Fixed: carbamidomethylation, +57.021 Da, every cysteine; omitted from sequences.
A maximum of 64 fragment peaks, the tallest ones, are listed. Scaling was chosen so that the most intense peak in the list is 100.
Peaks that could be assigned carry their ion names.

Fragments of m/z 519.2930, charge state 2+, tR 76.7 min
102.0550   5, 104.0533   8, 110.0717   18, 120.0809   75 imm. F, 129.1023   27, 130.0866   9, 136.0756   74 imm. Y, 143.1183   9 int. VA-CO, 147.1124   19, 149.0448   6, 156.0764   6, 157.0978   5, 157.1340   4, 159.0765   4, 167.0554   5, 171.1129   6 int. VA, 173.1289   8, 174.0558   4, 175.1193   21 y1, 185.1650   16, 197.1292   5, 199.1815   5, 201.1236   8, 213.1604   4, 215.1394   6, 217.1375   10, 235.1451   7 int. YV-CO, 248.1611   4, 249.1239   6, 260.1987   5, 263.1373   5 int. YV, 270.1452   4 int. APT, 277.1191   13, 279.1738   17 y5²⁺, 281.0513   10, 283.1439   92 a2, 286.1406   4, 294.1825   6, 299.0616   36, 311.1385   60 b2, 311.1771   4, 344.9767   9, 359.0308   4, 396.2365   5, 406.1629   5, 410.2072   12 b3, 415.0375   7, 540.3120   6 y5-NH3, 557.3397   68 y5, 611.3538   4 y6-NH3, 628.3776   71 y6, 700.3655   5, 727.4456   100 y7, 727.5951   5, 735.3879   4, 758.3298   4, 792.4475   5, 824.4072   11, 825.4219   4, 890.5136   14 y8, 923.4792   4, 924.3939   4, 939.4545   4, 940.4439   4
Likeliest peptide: FYVAPTALR (near certain)
Modified residues: none | Chemical formula: C50H76N12O12 | Cleavage: one end was not made by the enzyme

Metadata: The peptides come from proteins digested with trypsin. Method used for fragmentation: HCD.